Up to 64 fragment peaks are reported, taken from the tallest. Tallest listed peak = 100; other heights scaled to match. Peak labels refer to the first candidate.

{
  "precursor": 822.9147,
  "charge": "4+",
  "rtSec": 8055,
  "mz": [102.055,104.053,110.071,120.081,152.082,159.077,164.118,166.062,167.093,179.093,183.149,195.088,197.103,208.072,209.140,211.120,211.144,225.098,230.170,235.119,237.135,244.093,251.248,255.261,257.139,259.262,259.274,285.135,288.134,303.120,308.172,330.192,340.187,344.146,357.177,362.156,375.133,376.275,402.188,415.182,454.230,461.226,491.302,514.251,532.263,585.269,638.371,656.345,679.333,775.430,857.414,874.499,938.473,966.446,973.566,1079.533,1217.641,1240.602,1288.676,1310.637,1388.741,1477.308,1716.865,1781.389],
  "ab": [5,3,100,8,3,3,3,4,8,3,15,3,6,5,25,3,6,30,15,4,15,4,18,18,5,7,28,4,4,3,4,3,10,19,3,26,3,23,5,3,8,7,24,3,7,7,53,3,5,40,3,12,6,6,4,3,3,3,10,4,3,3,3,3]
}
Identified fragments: 376.275 -> y1+, 491.302 -> y2+, 638.371 -> y3+, 775.430 -> y4+, 874.499 -> y5+, 973.566 -> y6+, 1217.641 -> y8+, 1288.676 -> y9+, 225.098 -> b2+, 362.156 -> b3+, 461.226 -> b4+, 532.263 -> b5+, 679.333 -> b6+, 966.446 -> b9+, 1079.533 -> b10+, 344.146 -> b3-H2O+, 514.251 -> b5-H2O+, 197.103 -> a2+, 159.077 -> int SA, 183.149 -> int PI-CO, 209.140 -> int HV-CO, 211.144 -> int PI, 235.119 -> int HP, 237.135 -> int HV, 244.093 -> int EN, 257.139 -> int HF-CO, 285.135 -> int HF, 308.172 -> int HVA, 340.187 -> int PIE, 357.177 -> int IEN, 375.133 -> int ENM, 415.182 -> int VADE, 454.230 -> int PIEN, 585.269 -> int PIENM, 102.055 -> immonium E, 104.053 -> immonium M, 110.071 -> immonium H, 120.081 -> immonium F, 230.170 -> cleaved tag
Peptide: SHHVAFSAELTHPIENMVADEVVHFDK[TMT6plex]
Est. probability: 99%
Could also be: none found
Modifications: a TMT 6/10/11-plex tag on K27 | Formula: C144[13C]4H223N38[15N]O44S | Precursor error: +1.8 ppm | Share of listed intensity explained: 78% | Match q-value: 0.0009 | Protein: C1q domain-containing protein (MGAL_10B068460, A0A8B6BRR3) | Protein's organism: Mytilus galloprovincialis | Observed mass: 3287.630 Da

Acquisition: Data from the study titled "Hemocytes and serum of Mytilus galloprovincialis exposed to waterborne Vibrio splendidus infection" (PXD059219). Derived from Mytilus galloprovincialis. Protease used: trypsin. Measurements were performed with LTQ Orbitrap Elite as the instrument.